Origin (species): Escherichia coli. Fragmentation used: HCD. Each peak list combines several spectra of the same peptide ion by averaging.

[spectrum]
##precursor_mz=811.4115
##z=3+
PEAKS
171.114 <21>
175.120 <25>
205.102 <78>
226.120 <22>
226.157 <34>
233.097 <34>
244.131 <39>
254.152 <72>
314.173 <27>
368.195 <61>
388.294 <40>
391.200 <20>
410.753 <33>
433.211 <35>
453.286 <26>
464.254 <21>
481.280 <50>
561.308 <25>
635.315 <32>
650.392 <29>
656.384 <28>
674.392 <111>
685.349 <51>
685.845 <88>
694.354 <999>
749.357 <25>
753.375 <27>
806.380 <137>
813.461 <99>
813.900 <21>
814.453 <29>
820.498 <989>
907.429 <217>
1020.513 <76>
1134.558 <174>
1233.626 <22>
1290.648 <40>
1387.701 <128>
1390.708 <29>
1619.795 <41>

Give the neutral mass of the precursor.
2431.213 Da, which is the difference m/z − 1.00728 multiplied by 3.

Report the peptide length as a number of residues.
The peptide is 23 residues long.

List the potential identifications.
DVSEIIRTMPGVNLTGNSTSGQR
Est. probability: 0.99
Lower-ranked matches: nothing close

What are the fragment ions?
694.354 y14++, 907.429 y9, 1134.558 y11, 806.380 y8, 1387.701 y14, 685.845 y14-NH3++, 205.102 TM-CO internal, 1020.513 y10, 254.152 PGV internal, 368.195 PGVN internal, 685.349 y14-H2O++, 481.280 PGVNL internal, 1619.795 y16, 1290.648 y13, 233.097 TM internal, 635.315 y6, 749.357 y7, 175.120 y1, 1233.626 y12

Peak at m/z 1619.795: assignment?
Assignment for m/z 1619.795: y16, i.e. the last 16 residues (TMPGVNLTGNSTSGQR), charge 1+.

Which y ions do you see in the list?
y1, y6, y7, y8, y9, y10, y11, y12, y13, y14 and y16.

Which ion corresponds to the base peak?
The peak at m/z 694.354 belongs to y14++, i.e. the last 14 residues (PGVNLTGNSTSGQR), charge 2+.